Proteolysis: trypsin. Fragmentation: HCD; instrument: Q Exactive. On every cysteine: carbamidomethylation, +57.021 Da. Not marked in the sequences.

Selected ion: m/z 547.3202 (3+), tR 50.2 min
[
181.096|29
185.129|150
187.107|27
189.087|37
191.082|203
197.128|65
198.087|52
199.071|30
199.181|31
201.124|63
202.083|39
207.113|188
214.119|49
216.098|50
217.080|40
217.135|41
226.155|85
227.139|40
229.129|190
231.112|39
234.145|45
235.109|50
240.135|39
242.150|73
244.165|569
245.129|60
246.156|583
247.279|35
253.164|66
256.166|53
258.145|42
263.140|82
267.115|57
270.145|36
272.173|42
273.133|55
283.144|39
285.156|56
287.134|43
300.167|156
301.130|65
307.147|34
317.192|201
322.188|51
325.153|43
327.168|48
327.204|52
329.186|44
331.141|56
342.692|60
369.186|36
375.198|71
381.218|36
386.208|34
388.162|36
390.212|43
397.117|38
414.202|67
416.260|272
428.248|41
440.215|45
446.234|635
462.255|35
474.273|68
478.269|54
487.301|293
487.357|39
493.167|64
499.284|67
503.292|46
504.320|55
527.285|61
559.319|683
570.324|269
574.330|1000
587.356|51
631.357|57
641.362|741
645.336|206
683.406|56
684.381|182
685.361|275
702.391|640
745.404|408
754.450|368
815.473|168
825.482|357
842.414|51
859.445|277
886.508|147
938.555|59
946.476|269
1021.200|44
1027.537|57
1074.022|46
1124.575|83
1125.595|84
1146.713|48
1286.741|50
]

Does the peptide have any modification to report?
No, none.

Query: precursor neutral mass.
1638.939 Da, obtained as 3 × (m/z − 1.00728).

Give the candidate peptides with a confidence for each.
KVEAAAALALQSAVAAR
Confidence in the match: 99%

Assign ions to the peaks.
internal AL = 185.13, internal QS-H2O = 198.09, internal AAA = 214.12, internal QS = 216.10, y2-NH3+ = 229.13, internal SAV-H2O = 240.14, internal LQ = 242.15, y2+ = 246.16, internal AAL = 256.17, internal SAV = 258.15, internal AAAA = 285.16, internal QSA = 287.13, y3-NH3+ = 300.17, y3+ = 317.19, internal AAAL = 327.20, y7-H2O++ = 342.69, y4+ = 416.26, b4+ = 428.25, y5+ = 487.30, b5+ = 499.28, b6+ = 570.32, y6+ = 574.33, b7+ = 641.36, y7-H2O+ = 684.38, y7-NH3+ = 685.36, y7+ = 702.39, b8+ = 754.45, y8+ = 815.47, b9+ = 825.48, y9+ = 886.51, b10+ = 938.56

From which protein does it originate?
Uncharacterized protein (LMXM_04_0550, E9AK37), residues 982 to 998.